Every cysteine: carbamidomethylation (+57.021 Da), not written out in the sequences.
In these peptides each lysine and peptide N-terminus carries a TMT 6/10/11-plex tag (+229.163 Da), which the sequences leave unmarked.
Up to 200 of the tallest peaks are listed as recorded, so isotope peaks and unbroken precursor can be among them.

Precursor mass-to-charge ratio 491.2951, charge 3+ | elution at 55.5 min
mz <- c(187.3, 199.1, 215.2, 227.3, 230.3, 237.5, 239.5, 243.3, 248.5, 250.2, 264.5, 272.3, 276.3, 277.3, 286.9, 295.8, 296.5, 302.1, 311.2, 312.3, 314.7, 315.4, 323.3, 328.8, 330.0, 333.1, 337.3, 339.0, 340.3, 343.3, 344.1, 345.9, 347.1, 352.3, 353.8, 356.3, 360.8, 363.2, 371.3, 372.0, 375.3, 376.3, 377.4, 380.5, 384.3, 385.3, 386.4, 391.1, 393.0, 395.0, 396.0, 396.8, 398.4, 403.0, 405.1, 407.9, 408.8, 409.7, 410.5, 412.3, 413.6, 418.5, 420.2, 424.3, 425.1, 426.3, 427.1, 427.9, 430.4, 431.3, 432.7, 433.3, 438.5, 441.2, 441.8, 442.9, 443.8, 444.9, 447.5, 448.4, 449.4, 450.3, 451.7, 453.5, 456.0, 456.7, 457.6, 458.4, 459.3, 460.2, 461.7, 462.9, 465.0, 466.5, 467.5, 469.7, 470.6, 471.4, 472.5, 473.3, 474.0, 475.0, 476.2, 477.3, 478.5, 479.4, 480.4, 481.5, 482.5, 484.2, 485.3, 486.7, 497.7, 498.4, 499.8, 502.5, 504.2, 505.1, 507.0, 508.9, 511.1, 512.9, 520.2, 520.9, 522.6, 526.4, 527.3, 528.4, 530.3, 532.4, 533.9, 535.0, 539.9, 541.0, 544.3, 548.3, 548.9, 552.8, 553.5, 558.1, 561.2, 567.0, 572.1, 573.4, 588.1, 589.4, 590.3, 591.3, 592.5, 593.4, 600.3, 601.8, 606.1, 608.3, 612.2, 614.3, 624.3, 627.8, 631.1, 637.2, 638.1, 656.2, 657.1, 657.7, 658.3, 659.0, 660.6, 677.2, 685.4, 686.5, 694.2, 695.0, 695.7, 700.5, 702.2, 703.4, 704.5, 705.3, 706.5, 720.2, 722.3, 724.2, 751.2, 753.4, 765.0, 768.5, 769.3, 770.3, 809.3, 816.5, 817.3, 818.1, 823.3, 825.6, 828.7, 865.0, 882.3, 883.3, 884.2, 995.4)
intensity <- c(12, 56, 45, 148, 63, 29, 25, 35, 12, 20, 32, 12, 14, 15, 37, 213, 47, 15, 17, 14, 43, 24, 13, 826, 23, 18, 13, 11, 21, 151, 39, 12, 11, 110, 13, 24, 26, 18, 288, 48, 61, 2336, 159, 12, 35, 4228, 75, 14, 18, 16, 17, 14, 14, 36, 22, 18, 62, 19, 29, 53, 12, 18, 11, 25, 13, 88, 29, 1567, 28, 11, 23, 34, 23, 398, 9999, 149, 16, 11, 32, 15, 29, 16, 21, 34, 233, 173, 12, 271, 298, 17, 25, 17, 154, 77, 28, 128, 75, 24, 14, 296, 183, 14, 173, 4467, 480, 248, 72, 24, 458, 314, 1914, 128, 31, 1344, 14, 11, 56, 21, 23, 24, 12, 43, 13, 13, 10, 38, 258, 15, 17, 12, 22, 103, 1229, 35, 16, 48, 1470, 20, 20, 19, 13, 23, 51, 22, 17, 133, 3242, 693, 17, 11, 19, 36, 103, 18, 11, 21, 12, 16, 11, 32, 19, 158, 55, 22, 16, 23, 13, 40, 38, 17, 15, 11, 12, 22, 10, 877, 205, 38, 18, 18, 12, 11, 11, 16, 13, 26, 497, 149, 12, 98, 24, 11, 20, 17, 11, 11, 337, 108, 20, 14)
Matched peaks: 477.3 = y2, 590.3 = y3, 295.8 = y3(2+), 703.4 = y4, 473.3 = y6(2+), 527.3 = b2, 328.8 = b3(2+), 769.3 = b4, 385.3 = b4(2+), 882.3 = b5, 441.8 = b5(2+), 498.4 = b6(2+), 548.9 = b7(2+), 459.3 = y2-H2O, 539.9 = b7-H2O(2+), 376.3 = y1 or b4-H2O(2+), 485.3 = prec-H2O(3+), 460.2 = y2-H2O+i, 478.5 = y2+i, 528.4 = b2+i, 591.3 = y3+i, 704.5 = y4+i, 770.3 = b4+i, 883.3 = b5+i
Rank 1: CHELIITK
Estimated probability: 0.99
Elemental formula: C60[13C]8H116N14[15N]2O17S; Calculated monoisotopic mass: 1470.8634 Da; Protein match: Protein kinase C epsilon type (Prkce, P16054); Organism: Mus musculus; Precursor neutral mass: 1470.863 Da

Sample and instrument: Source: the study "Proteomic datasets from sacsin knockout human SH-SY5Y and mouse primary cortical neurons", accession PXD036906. The sample analysed here came from Mus musculus. The protease here was trypsin. MS/MS fragmentation: CID. Fragment m/z values are accurate only to about 0.5.